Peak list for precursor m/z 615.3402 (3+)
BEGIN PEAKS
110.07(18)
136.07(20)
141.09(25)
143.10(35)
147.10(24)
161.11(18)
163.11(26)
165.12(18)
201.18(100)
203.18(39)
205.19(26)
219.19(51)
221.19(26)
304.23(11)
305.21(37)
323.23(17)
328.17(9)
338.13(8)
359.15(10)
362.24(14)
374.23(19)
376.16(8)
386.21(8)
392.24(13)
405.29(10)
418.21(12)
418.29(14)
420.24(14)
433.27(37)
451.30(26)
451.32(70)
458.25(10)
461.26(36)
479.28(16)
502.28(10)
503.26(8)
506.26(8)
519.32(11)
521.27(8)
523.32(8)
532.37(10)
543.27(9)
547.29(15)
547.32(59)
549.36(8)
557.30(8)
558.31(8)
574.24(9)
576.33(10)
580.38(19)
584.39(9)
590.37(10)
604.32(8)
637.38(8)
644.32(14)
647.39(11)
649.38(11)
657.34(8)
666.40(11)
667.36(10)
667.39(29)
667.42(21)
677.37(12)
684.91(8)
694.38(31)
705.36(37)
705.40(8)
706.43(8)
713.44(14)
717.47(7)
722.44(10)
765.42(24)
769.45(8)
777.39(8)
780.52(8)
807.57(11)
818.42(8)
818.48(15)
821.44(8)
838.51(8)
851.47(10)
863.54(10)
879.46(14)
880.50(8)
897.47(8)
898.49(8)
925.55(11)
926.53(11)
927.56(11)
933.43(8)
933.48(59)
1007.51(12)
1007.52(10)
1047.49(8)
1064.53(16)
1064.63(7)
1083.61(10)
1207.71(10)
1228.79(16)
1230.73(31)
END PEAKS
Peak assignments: 451.32 y1; 667.39 y3; 433.27 b1; 547.32 b2; 694.38 b3; 765.42 b4; 879.46 b5; 1007.52 b6; 1064.53 b7; 649.38 y3-H2O; 519.32 a2; 666.40 a3; 851.47 a5; 305.21 whole tag
Best candidate: [+304.2054]-QNFANQGLSEK[+304.2054] - 0.99
Precursor error: -3.3 ppm | Intensity explained: 22% | Bond coverage: 9 of 10 | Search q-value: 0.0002 | Neutral mass: 1842.999 Da | Order not fixed by the main ion series: S9-E10

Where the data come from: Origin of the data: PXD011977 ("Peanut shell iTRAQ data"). This sample is of Arachis hypogaea origin. Recorded for this sample: run type: fraction series; material: shell; extract: high-pH reversed-phase peptide fraction; itraq channels: mixed treatment conditions. Digested with trypsin. Spectrometer: TripleTOF 5600.